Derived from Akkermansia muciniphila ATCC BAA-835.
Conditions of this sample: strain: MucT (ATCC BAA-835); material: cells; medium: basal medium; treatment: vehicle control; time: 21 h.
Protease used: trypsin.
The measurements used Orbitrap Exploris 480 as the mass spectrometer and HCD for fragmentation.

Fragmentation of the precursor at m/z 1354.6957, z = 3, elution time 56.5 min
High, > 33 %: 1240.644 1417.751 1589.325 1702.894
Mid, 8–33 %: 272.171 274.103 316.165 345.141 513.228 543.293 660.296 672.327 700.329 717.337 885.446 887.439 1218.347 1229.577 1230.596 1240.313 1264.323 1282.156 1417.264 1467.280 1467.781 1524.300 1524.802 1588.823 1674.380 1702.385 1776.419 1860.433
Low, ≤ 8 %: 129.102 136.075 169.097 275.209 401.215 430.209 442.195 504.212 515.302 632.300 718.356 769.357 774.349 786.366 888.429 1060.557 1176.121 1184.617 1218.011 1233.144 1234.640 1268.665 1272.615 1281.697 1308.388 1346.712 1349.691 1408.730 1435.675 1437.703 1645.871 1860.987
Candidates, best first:
  SDAAPAFGGIENVPTTAITMGVATIMGAREVALMAWGEKK - 0.90
Chemical formula: C178H289N47O55S3 | Theoretical neutral mass: 4061.0424 Da | Matched intensity: 31% | Taxon: Akkermansia muciniphila | Stretches of unproven order: S1-A3, E11-V13, P14-A28, R29-E38
Fragment matches:
129.102,y1-H2O
274.103,b3
275.209,y2
316.165,internal PAF
345.141,b4
430.209,internal PAFGG
442.195,b5
513.228,b6
543.293,internal PAFGGI
632.300,a7
660.296,b7
774.349,b9
887.439,b10
1229.577,b13
1408.730,y27-NH3²⁺
1417.264,y27²⁺
1417.751,y12